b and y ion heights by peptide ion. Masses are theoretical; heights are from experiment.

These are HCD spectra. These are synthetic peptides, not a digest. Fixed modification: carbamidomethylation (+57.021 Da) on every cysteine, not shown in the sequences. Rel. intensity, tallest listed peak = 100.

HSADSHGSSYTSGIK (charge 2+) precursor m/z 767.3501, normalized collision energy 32
147.113;57 = y(1), 225.098;100 = b(2), 296.135;19 = b(3), 317.218;24 = y(3), 404.250;29 = y(4),
411.162;48 = b(4), 498.194;24 = b(5), 518.757;19 = y(10)++, 565.729;19 = b(11)++, 635.253;19 = b(6),
637.755;24 = b(13)++, 655.305;38 = y(13)++, 694.297;19 = b(14)++, 698.821;76 = y(14)++, 899.447;67 = y(9),
1036.506;24 = y(10), 1123.538;48 = y(11), 1274.503;33 = b(13), 1309.602;52 = y(13), 1387.587;43 = b(14),
1396.634;29 = y(14)

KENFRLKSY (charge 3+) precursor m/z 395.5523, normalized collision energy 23
182.081;17 = y(1), 269.113;12 = y(2), 338.182;2 = b(5)++, 394.724;2 = b(6)++, 397.208;2 = y(3),
407.235;3 = y(6)++, 458.772;15 = b(7)++, 464.256;20 = y(7)++, 502.288;11 = b(8)++, 510.292;2 = y(4),
528.777;100 = y(8)++, 788.441;6 = b(6)

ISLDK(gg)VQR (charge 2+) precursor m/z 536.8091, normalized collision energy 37
175.119;28 = y(1), 201.123;25 = b(2), 303.178;17 = y(2), 322.696;3 = y(4)++, 380.209;2 = y(5)++,
402.246;22 = y(3), 429.234;1 = b(4), 436.751;5 = y(6)++, 644.384;47 = y(4), 759.411;77 = y(5),
872.495;53 = y(6), 959.527;100 = y(7)

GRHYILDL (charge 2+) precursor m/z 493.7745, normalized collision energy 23
132.102;9 = y(1), 214.130;25 = b(2), 247.129;27 = y(2), 257.630;2 = b(4)++, 314.172;17 = b(5)++,
351.189;4 = b(3), 360.213;10 = y(3), 370.714;28 = b(6)++, 387.213;1 = y(6)++, 428.227;100 = b(7)++,
473.297;5 = y(4), 514.252;12 = b(4), 627.336;40 = b(5), 636.360;100 = y(5), 740.420;29 = b(6),
773.419;4 = y(6), 855.447;13 = b(7)

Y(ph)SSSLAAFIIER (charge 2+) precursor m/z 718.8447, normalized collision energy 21
175.119;8 = y(1), 304.162;20 = y(2), 331.069;18 = b(2), 417.246;43 = y(3), 418.101;12 = b(3),
466.782;1 = y(8)++, 505.133;9 = b(4), 530.330;43 = y(4), 553.814;5 = y(10)++, 618.217;25 = b(5),
677.398;55 = y(5), 689.254;27 = b(6), 748.435;65 = y(6), 760.291;21 = b(7), 819.472;100 = y(7),
907.360;17 = b(8), 932.556;25 = y(8), 1019.588;22 = y(9), 1020.444;17 = b(9), 1106.620;18 = y(10),
1133.528;7 = b(10), 1262.570;3 = b(11)

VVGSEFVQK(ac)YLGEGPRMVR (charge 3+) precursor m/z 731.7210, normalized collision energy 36
175.119;34 = y(1), 199.144;14 = b(2), 256.166;4 = b(3), 274.187;2 = y(2), 589.311;14 = y(10)++,
674.364;20 = y(11)++, 715.403;11 = y(6), 738.393;30 = y(12)++, 787.927;29 = y(13)++, 861.461;29 = y(14)++,
925.983;11 = y(15)++, 969.499;11 = y(16)++, 998.009;100 = y(17)++, 1014.551;3 = y(9), 1047.544;15 = y(18)++,
1177.615;5 = y(10)

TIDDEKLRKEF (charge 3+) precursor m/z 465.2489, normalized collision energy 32
166.086;7 = y(1), 215.139;11 = b(2), 410.756;8 = y(6)++, 423.224;2 = y(3), 475.277;22 = y(7)++,
532.790;17 = y(8)++, 579.325;8 = y(4), 590.304;100 = y(9)++, 646.846;19 = y(10)++, 692.409;17 = y(5),
820.504;9 = y(6), 949.547;3 = y(7), 1064.573;1 = y(8), 1179.600;1 = y(9)

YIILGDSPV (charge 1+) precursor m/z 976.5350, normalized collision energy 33
215.139;49 = y(2), 277.155;100 = b(2), 302.171;12 = y(3), 390.239;41 = b(3), 503.323;4 = b(4),
560.344;1 = b(5), 587.304;7 = y(6), 675.371;2 = b(6), 700.388;2 = y(7), 762.403;2 = b(7)

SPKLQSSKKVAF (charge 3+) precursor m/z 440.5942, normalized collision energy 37
157.097;49 = b(3)++, 166.086;100 = y(1), 185.092;21 = b(2), 237.123;24 = y(2), 277.668;1 = b(5)++,
313.187;15 = b(3), 321.184;1 = b(6)++, 336.192;2 = y(3), 340.211;3 = y(6)++, 383.727;4 = y(7)++,
426.271;20 = b(4), 447.756;4 = y(8)++, 464.287;14 = y(4), 492.795;5 = b(9)++, 504.298;12 = y(9)++,
542.330;7 = b(10)++, 554.330;8 = b(5), 568.345;21 = y(10)++, 577.848;3 = b(11)++, 592.382;7 = y(5),
616.872;5 = y(11)++, 641.362;9 = b(6), 679.414;4 = y(6), 728.394;2 = b(7), 766.446;8 = y(7),
856.489;3 = b(8), 894.504;2 = y(8), 1007.588;3 = y(9)

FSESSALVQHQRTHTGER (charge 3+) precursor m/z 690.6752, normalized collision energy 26
175.119;8 = y(1), 235.108;33 = b(2), 364.150;4 = b(3), 451.182;8 = b(4), 492.752;8 = y(8)++,
561.282;12 = y(9)++, 625.311;21 = y(10)++, 674.845;38 = y(11)++, 731.387;38 = y(12)++, 766.906;42 = y(13)++,
810.422;54 = y(14)++, 853.938;88 = y(15)++, 918.459;100 = y(16)++, 961.975;62 = y(17)++

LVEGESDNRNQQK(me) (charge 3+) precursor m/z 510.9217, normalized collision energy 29
161.128;1 = y(1), 213.160;9 = b(2), 401.220;6 = y(6)++, 502.249;4 = y(8)++, 566.771;2 = y(9)++,
595.281;23 = y(10)++, 659.803;100 = y(11)++, 709.337;20 = y(12)++, 801.433;1 = y(6)

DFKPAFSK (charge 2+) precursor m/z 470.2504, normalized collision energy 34
147.113;11 = y(1), 234.145;16 = y(2), 263.103;3 = b(2), 275.155;2 = y(5)++, 339.203;7 = y(6)++,
381.213;16 = y(3), 391.198;1 = b(3), 412.737;9 = y(7)++, 452.250;8 = y(4), 549.303;100 = y(5),
559.287;3 = b(5), 677.398;20 = y(6), 706.356;3 = b(6), 793.388;1 = b(7)

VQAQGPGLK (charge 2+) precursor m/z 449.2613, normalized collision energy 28
147.113;5 = y(1), 228.134;41 = b(2), 260.197;1 = y(2), 299.171;6 = b(3), 300.179;1 = y(6)++,
317.218;1 = y(3), 399.727;7 = y(8)++, 414.271;8 = y(4), 471.293;23 = y(5), 599.351;7 = y(6),
670.388;100 = y(7), 798.447;9 = y(8)

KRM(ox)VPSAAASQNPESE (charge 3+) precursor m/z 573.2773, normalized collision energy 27
148.060;15 = y(1), 235.092;40 = y(2), 393.718;1 = b(7)++, 429.237;3 = b(8)++, 461.188;19 = y(4),
464.755;5 = b(9)++, 508.271;5 = b(10)++, 531.307;2 = b(4), 572.301;21 = b(11)++, 575.231;1 = y(5),
629.322;100 = b(12)++, 677.848;3 = b(13)++, 742.370;39 = b(14)++, 785.886;7 = b(15)++, 857.466;1 = b(8),
928.503;2 = b(9)